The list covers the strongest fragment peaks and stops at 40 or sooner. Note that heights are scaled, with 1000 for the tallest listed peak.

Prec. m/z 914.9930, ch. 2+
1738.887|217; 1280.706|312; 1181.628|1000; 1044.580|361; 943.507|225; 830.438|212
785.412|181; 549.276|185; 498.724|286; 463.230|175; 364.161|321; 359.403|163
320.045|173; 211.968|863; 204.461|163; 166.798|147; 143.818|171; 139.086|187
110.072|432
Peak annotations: 1181.628 is y12; 110.072 is immonium H; 1044.580 is y11; 364.161 is int. PEH; 1280.706 is y13; 830.438 is y9; 549.276 is b5; 785.412 is b7; 463.230 is int. PEHV
Hits:
1. GKPEHVHTLNGSGLAVGR (60%)
Neutral mass: 1827.971 Da

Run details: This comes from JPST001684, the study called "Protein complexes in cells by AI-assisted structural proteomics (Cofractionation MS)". The biological source of the sample is Bacillus subtilis subsp. subtilis str. 168. Digestion enzyme: trypsin. The spectra were recorded on Q Exactive.